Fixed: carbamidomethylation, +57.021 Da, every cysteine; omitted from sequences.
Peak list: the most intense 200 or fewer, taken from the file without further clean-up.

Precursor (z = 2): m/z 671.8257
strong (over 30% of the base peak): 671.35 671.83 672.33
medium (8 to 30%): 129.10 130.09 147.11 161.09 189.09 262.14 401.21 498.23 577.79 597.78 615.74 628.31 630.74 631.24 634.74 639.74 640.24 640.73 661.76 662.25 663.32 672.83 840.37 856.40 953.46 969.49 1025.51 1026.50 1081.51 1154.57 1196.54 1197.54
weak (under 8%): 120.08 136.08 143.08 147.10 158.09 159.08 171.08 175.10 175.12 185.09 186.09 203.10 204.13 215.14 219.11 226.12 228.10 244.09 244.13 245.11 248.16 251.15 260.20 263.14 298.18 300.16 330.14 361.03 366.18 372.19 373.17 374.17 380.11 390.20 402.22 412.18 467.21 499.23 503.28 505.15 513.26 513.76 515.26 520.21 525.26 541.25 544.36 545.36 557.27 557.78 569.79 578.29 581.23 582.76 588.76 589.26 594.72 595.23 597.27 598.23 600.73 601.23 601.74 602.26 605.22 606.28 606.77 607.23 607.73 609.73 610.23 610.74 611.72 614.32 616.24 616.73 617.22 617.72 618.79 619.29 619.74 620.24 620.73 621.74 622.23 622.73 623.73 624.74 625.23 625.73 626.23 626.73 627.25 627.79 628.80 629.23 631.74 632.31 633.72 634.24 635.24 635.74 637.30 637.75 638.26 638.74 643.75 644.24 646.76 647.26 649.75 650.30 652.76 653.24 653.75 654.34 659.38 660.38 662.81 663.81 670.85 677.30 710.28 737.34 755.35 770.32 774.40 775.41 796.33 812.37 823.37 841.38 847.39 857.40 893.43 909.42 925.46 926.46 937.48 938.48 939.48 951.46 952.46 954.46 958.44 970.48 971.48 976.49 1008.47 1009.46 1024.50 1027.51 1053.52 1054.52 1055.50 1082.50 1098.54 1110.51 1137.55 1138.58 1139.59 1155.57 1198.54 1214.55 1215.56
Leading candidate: STGQLTTEIQDK plus a sodium ion in place of a proton (+21.982 Da), site not determined - 90%
Source protein: Alpha-2-macroglobulin (LOC127362918, A0A8P4G962); Residues: 1041-1052; Observed mass: 1341.637 Da
Fragment annotation: 147.11 [y1], 262.14 [y2], 390.20 [y3], 503.28 [y4], 755.35 [y6], 856.40 [y7], 969.49 [y8], 1154.57 [y10], 577.79 [y10²⁺], 628.31 [y11²⁺], 189.09 [b2], 374.17 [b4], 840.37 [b8], 953.46 [b9], 1081.51 [b10], 1196.54 [b11], 129.10 [y1-H2O], 130.09 [y1-NH3], 244.13 [y2-H2O], 245.11 [y2-NH3], 372.19 [y3-H2O], 373.17 [y3-NH3], 737.34 [y6-H2O], 952.46 [y8-NH3], 171.08 [b2-H2O], 228.10 [b3-H2O], 161.09 [a2], 812.37 [a8], 925.46 [a9], 1053.52 [a10], 671.83 [precursor²⁺], 467.21 [internal LTTE(+21.98)], 578.29 [y10²⁺ 13C], 672.33 [precursor²⁺ 13C], 672.83 [precursor²⁺ 13C2], 841.38 [b8 13C], 857.40 [y7 13C], 926.46 [a9 13C], 954.46 [b9 13C], 1054.52 [a10 13C], 1155.57 [y10 13C], 1197.54 [b11 13C], 1198.54 [b11 13C2]

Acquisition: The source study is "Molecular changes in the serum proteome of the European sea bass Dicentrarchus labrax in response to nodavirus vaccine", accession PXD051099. Sample: Dicentrarchus labrax. Experimental condition: material: blood serum. Protein cleavage by trypsin. For these measurements the instrument was Orbitrap Exploris 480.